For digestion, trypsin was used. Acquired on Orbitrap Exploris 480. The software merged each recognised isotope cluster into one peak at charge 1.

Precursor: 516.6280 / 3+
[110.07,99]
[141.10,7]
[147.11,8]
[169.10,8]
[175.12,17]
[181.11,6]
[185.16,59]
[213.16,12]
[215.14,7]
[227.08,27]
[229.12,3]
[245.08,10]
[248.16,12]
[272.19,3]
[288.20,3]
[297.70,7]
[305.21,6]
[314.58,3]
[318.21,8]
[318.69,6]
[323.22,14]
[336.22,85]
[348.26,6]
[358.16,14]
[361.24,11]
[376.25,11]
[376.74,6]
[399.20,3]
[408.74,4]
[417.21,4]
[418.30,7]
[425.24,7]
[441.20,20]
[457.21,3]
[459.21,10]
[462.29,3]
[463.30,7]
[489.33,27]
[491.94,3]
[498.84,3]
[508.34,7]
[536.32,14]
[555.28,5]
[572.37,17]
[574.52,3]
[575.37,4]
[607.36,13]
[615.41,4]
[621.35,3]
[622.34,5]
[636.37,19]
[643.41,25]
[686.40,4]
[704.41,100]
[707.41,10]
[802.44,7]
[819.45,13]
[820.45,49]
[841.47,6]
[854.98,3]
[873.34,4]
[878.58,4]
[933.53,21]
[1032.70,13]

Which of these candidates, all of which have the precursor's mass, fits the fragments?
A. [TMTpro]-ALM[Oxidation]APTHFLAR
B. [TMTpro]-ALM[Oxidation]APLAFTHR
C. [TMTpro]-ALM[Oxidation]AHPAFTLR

C, [TMTpro]-ALM[Oxidation]AHPAFTLR. Count the b and y ions that match: 6 for A, 6 for B and 10 for C.

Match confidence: 0.99
Fragment assignments: 110.07 [immonium H]; 175.12 [y(1)]; 288.20 [y(2)]; 305.21 [cleaved tag]; 348.26 [a(1)]; 376.25 [b(1)]; 417.21 [internal-PAFT]; 489.33 [b(2)]; 536.32 [y(4)]; 572.37 [b(3)-64]; 607.36 [y(5)]; 636.37 [b(3)]; 643.41 [b(4)-64]; 686.40 [y(6)-18]; 704.41 [y(6)]; 707.41 [b(4)]; 841.47 [y(7)]